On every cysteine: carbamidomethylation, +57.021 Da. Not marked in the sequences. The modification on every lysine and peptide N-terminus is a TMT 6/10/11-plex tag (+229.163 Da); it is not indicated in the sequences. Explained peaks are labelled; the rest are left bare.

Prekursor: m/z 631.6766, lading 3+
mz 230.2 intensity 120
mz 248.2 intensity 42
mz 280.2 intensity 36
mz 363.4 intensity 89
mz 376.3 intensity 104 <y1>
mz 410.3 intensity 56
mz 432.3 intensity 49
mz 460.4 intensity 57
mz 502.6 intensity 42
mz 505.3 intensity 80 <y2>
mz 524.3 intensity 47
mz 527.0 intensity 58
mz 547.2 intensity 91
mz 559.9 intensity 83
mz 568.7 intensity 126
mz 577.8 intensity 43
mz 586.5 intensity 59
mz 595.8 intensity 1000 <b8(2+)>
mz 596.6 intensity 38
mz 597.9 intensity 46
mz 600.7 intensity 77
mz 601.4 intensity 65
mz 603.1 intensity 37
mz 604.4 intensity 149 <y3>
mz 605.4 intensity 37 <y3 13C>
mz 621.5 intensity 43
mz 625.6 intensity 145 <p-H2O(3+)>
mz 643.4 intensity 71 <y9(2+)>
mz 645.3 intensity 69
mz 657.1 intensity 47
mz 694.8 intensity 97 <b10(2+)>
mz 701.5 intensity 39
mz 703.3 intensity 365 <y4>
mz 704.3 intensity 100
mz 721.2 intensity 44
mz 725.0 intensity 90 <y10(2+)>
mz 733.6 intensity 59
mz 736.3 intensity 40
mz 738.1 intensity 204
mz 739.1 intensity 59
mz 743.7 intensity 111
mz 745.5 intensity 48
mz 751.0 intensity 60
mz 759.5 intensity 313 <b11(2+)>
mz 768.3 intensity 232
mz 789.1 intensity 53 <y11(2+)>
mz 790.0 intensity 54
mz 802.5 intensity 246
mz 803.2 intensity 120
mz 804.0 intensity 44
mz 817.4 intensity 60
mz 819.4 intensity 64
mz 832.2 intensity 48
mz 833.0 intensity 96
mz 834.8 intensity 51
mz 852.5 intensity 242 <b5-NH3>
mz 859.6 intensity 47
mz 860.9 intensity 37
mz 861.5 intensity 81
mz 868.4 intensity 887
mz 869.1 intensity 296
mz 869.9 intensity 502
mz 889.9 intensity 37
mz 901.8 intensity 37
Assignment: SQYNFIADVVEK with a sodium ion in place of a proton (+21.982 Da) (unlocalised)
P(correct): 0.90
Other possibilities: nothing close
Neutral mass: 1892.008 Da

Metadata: Species listed for the study: Homo sapiens and Mus musculus. The sample: material: sorted blood reticulocytes; method: TMT multiplexed, SPS-MS3 with FAIMS; fraction: BPRP fraction 07. Protein digestion was performed with trypsin. Fragmentation | CID. Low-resolution MS/MS; allow 0.5 m/z on fragment masses.